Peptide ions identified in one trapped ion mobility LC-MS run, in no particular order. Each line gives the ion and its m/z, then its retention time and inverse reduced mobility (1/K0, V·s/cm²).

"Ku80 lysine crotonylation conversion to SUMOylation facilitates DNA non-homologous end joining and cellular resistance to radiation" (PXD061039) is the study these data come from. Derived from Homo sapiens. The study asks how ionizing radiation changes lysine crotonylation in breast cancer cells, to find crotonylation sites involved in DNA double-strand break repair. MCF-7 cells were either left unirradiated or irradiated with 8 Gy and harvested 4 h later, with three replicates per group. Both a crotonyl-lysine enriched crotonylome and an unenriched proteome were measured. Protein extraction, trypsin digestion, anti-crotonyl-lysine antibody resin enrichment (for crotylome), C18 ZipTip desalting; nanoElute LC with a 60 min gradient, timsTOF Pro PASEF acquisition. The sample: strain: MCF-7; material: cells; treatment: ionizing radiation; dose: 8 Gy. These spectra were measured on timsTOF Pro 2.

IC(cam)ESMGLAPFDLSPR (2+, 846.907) RT 61.4 min; 1/K0 = 1.084
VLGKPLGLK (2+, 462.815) RT 13.0 min; 1/K0 = 0.881
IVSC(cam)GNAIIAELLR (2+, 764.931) RT 72.7 min; 1/K0 = 1.053
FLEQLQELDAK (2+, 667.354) RT 48.7 min; 1/K0 = 0.987
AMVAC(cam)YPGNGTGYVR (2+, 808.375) RT 26.4 min; 1/K0 = 1.063
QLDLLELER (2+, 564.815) RT 51.5 min; 1/K0 = 0.908
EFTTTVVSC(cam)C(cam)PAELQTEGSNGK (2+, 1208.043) RT 38.7 min; 1/K0 = 1.268
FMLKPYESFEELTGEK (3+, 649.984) RT 60.0 min; 1/K0 = 0.922
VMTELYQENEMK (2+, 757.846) RT 26.9 min; 1/K0 = 1.042
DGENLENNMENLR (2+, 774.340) RT 30.1 min; 1/K0 = 1.015
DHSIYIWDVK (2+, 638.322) RT 42.3 min; 1/K0 = 0.967
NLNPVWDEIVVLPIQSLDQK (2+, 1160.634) RT 85.8 min; 1/K0 = 1.262
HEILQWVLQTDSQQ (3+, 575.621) RT 61.3 min; 1/K0 = 0.859
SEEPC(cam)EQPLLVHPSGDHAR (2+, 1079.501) RT 15.1 min; 1/K0 = 1.177
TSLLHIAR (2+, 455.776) RT 14.0 min; 1/K0 = 0.839
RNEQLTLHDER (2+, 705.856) RT 5.4 min; 1/K0 = 0.979
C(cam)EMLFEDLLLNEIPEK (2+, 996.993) RT 83.2 min; 1/K0 = 1.193
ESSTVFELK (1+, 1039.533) RT 26.4 min; 1/K0 = 1.226
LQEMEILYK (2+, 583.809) RT 37.7 min; 1/K0 = 0.910
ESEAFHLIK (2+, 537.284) RT 20.0 min; 1/K0 = 0.893
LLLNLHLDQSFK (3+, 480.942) RT 55.3 min; 1/K0 = 0.788
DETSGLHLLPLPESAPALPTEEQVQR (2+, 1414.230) RT 71.2 min; 1/K0 = 1.340
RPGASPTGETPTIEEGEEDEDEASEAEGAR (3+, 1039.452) RT 24.9 min; 1/K0 = 0.999
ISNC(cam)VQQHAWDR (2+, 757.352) RT 9.1 min; 1/K0 = 1.028
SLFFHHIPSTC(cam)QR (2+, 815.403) RT 20.6 min; 1/K0 = 1.065
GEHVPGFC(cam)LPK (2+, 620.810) RT 26.9 min; 1/K0 = 0.932
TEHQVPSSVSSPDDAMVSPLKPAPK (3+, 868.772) RT 27.9 min; 1/K0 = 1.080
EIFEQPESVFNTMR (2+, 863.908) RT 58.1 min; 1/K0 = 1.089
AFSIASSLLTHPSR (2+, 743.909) RT 41.4 min; 1/K0 = 1.066
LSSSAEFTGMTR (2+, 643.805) RT 21.2 min; 1/K0 = 0.924
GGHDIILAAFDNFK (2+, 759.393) RT 60.1 min; 1/K0 = 1.058
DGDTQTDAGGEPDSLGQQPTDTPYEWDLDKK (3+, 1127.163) RT 46.3 min; 1/K0 = 1.059
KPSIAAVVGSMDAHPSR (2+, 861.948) RT 24.4 min; 1/K0 = 1.179
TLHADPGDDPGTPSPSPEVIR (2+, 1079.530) RT 26.1 min; 1/K0 = 1.172
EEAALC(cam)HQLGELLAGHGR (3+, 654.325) RT 45.4 min; 1/K0 = 0.915
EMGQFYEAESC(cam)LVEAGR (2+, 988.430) RT 52.8 min; 1/K0 = 1.130
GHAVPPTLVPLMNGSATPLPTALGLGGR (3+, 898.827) RT 76.7 min; 1/K0 = 0.995
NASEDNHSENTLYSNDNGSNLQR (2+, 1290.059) RT 10.9 min; 1/K0 = 1.237
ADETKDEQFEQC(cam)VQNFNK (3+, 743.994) RT 28.4 min; 1/K0 = 0.870
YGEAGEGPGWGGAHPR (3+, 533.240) RT 10.4 min; 1/K0 = 0.795
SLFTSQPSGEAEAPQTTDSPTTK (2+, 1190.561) RT 28.7 min; 1/K0 = 1.258
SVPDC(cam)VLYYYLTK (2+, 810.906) RT 65.8 min; 1/K0 = 1.062
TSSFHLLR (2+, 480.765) RT 15.5 min; 1/K0 = 0.849
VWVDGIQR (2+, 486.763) RT 22.6 min; 1/K0 = 0.820
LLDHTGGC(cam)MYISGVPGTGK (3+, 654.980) RT 36.5 min; 1/K0 = 0.854
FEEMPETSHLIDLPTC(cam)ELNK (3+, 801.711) RT 58.0 min; 1/K0 = 0.939
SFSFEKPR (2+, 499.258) RT 11.0 min; 1/K0 = 0.859
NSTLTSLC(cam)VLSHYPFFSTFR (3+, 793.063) RT 78.8 min; 1/K0 = 0.952
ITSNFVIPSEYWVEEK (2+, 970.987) RT 65.8 min; 1/K0 = 1.161
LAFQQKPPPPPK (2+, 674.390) RT 12.9 min; 1/K0 = 1.009
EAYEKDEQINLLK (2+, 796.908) RT 25.1 min; 1/K0 = 1.089
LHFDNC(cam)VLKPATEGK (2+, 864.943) RT 21.7 min; 1/K0 = 1.106
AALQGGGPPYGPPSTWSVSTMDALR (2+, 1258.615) RT 66.1 min; 1/K0 = 1.311
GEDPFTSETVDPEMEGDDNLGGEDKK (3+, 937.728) RT 41.9 min; 1/K0 = 0.963
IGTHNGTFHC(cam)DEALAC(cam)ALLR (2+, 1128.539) RT 40.7 min; 1/K0 = 1.253
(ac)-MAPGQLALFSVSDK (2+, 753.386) RT 78.2 min; 1/K0 = 1.091
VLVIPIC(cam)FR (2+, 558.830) RT 64.6 min; 1/K0 = 0.910
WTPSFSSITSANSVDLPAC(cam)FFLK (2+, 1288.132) RT 83.3 min; 1/K0 = 1.331
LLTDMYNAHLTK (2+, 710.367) RT 30.9 min; 1/K0 = 1.032
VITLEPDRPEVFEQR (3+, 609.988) RT 38.3 min; 1/K0 = 0.888
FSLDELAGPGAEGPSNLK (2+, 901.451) RT 54.9 min; 1/K0 = 1.121